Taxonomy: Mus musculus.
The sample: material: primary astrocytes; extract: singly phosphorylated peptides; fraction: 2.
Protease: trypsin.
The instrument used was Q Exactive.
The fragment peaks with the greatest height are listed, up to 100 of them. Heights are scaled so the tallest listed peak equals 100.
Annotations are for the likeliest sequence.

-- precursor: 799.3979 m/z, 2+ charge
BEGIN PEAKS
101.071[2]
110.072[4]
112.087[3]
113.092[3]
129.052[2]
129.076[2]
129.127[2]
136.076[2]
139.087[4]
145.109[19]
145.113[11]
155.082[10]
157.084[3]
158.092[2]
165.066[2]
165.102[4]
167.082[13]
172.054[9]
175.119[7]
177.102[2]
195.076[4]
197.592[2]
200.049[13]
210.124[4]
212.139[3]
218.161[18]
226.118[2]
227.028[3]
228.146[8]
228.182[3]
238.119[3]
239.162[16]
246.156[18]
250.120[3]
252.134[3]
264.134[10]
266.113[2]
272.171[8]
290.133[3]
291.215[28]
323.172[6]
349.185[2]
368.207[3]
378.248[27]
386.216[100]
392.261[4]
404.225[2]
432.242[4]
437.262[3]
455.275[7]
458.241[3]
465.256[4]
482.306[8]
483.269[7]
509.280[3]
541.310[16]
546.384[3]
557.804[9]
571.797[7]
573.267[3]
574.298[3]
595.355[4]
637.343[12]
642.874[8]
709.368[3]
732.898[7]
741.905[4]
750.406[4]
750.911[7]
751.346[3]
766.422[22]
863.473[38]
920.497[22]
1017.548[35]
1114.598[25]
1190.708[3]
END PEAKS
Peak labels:
m/z 291.215: y(1) +K[iTRAQ4plex]
m/z 378.248: y(2) +S
m/z 541.310: y(3) +Y
m/z 766.422: y(5) +PQ
m/z 863.473: y(6) +P
m/z 432.242: y(6)^2+
m/z 920.497: y(7) +G
m/z 1017.548: y(8) +P
m/z 509.280: y(8)^2+
m/z 1114.598: y(9) +P
m/z 557.804: y(9)^2+
m/z 246.156: b(1) +[iTRAQ4plex]-T
m/z 386.216: b(3)-H3PO4
m/z 483.269: b(4)-H3PO4
m/z 637.343: b(6)-H3PO4
m/z 218.161: a(1)
m/z 750.406: p-H3PO4^2+
m/z 155.082: PG internal
m/z 226.118: PQ internal
m/z 252.134: PPG internal
m/z 323.172: PPQ internal
m/z 349.185: PPGP internal
m/z 573.267: PPQYS internal
m/z 574.298: PPGPPQ internal
m/z 101.071: immonium Q
m/z 136.076: immonium Y
m/z 145.109: intact tag
m/z 750.911: p-H3PO4^2+ M+1
Proposed peptide: [iTRAQ4plex]-TAS[Phospho]PPGPPQYSK[iTRAQ4plex] 0.98
Precursor error: +1.2 ppm; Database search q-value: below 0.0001; Protein: Atrophin-1 (Atn1, O35126); Protein's organism: Mus musculus